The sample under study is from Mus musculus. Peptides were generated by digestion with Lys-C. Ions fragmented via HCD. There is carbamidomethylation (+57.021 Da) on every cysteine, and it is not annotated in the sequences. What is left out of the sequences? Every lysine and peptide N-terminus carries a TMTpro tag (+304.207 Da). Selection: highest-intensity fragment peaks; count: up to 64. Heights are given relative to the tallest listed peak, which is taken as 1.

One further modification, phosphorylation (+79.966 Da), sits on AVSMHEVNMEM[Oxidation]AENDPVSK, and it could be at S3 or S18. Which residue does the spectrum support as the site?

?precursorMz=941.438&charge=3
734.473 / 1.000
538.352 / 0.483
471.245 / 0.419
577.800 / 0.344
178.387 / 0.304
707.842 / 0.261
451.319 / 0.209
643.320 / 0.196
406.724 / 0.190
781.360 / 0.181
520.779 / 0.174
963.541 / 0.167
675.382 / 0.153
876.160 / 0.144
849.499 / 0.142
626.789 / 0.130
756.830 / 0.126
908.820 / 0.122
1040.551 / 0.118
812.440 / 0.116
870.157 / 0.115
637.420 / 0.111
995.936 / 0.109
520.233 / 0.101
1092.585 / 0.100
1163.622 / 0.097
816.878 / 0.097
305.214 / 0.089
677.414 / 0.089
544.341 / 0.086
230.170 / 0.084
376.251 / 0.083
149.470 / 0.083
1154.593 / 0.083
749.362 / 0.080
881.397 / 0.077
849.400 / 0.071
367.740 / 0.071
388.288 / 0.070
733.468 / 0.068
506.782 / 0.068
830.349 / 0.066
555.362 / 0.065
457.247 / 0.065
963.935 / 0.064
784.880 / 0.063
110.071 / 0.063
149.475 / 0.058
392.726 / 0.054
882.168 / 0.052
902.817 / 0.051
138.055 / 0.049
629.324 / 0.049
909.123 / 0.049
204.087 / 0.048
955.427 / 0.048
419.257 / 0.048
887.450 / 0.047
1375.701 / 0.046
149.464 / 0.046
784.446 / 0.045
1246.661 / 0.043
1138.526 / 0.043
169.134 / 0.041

Localization to S3 is in line with y2 at 538.352, y4 at 734.473 and y6 at 963.541; localization to S18 is not. S3 is the site: AVS[Phospho]MHEVNMEM[Oxidation]AENDPVSK.

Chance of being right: 99%
Marked peaks:
734.47: y4
538.35: y2
471.25: b6-H3PO4++
577.80: b8-H3PO4++
707.84: b10-H3PO4++
451.32: y1
643.32: b9-H3PO4++
406.72: b5-H3PO4++
781.36: b11-H3PO4++
520.78: b7-H3PO4++
963.54: y6
675.38: b4-H3PO4
849.50: y5
626.79: b8++
756.83: b10++
1040.55: b7-H3PO4
812.44: b5-H3PO4
637.42: y3
995.94: b15-H3PO4++
520.23: b6++
1092.59: y7
1163.62: y8
816.88: b12-H3PO4++
305.21: whole tag
544.34: b3-H3PO4
376.25: b1
1154.59: b8-H3PO4
881.40: b13-H3PO4++
367.74: y4++
830.35: b11++
110.07: imm. H
1375.70: y10-CH4SO
1246.66: y9-CH4SO
1138.53: b7